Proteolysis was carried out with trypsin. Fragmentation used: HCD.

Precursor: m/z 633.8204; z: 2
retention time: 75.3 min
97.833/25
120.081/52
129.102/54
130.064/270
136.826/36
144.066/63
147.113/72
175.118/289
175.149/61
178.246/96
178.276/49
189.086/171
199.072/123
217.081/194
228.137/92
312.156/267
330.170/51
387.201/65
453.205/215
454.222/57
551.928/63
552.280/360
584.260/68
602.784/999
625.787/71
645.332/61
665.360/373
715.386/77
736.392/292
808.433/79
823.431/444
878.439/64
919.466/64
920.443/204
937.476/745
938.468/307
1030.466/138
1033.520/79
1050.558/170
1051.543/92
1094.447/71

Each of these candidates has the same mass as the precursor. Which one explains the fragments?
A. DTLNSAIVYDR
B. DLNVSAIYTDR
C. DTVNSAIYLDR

DTLNSAIVYDR, candidate A. A count of matched b and y ions gives 10 for A, 1 for B and 3 for C.

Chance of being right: 99%
Peak annotations: 937.476 [y8]; 823.431 [y7]; 665.360 [y5]; 552.280 [y4]; 736.392 [y6]; 175.118 [y1]; 312.156 [b3-H2O]; 453.205 [y3]; 920.443 [y8-NH3]; 217.081 [b2]; 189.086 [a2]; 1050.558 [y9]; 199.072 [b2-H2O]; 1033.520 [y9-NH3]; 584.260 [b6-H2O]; 919.466 [y8-H2O]; 330.170 [b3]